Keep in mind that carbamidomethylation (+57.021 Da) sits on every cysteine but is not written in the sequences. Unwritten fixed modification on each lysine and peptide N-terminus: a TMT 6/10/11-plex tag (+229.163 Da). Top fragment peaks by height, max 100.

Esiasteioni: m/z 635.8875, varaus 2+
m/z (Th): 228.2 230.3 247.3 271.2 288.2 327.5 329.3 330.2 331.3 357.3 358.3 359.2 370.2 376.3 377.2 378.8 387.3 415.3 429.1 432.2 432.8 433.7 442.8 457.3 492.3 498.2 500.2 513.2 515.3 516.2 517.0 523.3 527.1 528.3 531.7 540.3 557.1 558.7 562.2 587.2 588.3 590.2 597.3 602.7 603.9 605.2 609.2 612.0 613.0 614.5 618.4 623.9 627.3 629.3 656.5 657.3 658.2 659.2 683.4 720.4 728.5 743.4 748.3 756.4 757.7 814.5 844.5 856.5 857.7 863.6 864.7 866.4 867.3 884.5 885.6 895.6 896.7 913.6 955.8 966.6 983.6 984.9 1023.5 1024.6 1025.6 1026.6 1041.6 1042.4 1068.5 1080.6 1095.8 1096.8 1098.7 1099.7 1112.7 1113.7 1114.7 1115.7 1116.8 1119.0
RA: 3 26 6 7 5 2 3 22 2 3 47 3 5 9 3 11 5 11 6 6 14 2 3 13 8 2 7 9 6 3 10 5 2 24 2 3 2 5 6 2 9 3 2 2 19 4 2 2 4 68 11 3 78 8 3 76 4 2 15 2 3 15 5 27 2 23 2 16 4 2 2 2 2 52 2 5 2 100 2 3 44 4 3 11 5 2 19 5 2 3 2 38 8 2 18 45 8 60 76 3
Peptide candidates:
* QGLEVQVIR | 0.99
Mods: only the fixed ones; Theoretical neutral mass: 1269.7608 Da; Bond coverage: 8 of 8; Source protein: U3 small nucleolar RNA-associated protein 7 (PAPYR_2319, A0ABQ8USG7); Precursor neutral mass: 1269.760 Da; Order not shown by the fragments: none
Matched peaks:
* 271.2 = y2-NH3
* 288.2 = y2
* 330.2 = a1
* 358.3 = b1
* 359.2 = b1 isotope
* 370.2 = y3-NH3
* 415.3 = b2
* 457.3 = y8(2+)
* 498.2 = y4-NH3
* 500.2 = a3
* 515.3 = y4
* 528.3 = b3
* 614.5 = y5
* 627.3 = parent-H2O(2+)
* 657.3 = b4
* 658.2 = b4 isotope
* 743.4 = y6
* 756.4 = b5
* 856.5 = y7
* 857.7 = y7 isotope
* 884.5 = b6
* 885.6 = b6 isotope
* 895.6 = y8-H2O
* 913.6 = y8
* 966.6 = b7-NH3
* 983.6 = b7
* 1096.8 = b8

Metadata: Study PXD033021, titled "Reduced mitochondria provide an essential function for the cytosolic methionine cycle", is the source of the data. Sample origin: Paratrimastix pyriformis. Experimental condition: material: cells; tmt channels: differential centrifugation subcellular fractions (LOPIT). Cleavage enzyme: trypsin. The fragmentation method was CID, and the measurements were made on Orbitrap Fusion. Fragment masses are of low resolution, good to about 0.5 m/z.